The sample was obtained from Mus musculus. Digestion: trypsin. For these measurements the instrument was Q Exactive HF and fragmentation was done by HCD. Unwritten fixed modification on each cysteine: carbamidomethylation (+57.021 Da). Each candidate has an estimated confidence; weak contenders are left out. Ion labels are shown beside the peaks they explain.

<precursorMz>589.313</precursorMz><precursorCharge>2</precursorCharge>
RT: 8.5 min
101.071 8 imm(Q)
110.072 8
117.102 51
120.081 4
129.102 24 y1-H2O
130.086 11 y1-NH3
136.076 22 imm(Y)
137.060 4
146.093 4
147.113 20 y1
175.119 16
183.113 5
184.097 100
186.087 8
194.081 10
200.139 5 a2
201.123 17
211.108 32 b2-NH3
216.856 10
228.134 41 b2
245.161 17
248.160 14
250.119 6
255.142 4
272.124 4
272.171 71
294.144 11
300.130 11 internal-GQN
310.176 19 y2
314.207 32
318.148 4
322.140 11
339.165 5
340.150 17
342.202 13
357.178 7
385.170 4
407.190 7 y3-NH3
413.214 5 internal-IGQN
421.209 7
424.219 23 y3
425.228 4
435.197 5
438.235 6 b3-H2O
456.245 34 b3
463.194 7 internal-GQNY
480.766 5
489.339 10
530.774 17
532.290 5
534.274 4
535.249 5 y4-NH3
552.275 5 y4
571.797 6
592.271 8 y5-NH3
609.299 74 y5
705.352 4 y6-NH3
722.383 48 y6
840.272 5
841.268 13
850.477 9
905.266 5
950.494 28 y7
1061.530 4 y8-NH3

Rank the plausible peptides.
VQK(succ)IGQNYK
Confidence in the match: firm, 99%

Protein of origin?
Synapsin-1 (Syn1, O88935), residues 316 to 324.

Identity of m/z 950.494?
m/z 950.494 represents y7, namely the last 7 residues (KIGQNYK), charge 1+.

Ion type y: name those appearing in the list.
y1, y2, y3, y4, y5, y6 and y7.